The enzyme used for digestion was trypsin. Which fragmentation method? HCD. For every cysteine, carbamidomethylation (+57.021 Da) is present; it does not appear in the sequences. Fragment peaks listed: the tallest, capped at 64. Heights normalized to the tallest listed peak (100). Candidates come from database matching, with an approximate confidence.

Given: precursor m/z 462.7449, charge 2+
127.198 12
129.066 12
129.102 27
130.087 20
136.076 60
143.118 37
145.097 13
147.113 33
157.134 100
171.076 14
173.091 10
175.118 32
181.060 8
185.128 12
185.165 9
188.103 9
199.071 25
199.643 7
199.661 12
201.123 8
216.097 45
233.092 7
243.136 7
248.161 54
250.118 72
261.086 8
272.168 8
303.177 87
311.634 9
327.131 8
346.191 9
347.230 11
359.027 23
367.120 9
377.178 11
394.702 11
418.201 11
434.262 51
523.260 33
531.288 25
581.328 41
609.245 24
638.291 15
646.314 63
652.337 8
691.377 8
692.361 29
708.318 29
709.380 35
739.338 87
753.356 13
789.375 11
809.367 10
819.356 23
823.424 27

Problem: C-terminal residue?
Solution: Lysine, K.

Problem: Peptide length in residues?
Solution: A total of 8 residues.

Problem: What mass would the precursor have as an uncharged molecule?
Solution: 923.475 Da = 2 × (m/z − 1.00728).

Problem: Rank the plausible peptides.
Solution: TNQFSVTK
Estimated confidence: secure, 99%
Runners-up: none

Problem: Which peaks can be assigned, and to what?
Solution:
ion	m/z
y_1	147.113
y_2	248.161
y_3	347.230
y_4	434.262
y_5	581.328
y_6	709.380
y_7	823.424
b_2	216.097
y_1-H2O	129.102
y_1-NH3	130.087
y_6-H2O	691.377
y_6-NH3	692.361
y_6-H2O²⁺	346.191
b_2-NH3	199.071
b_3-NH3	327.131
a_2	188.103

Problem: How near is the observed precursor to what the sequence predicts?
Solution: +4.3 ppm, based on a calculated m/z of 462.7429.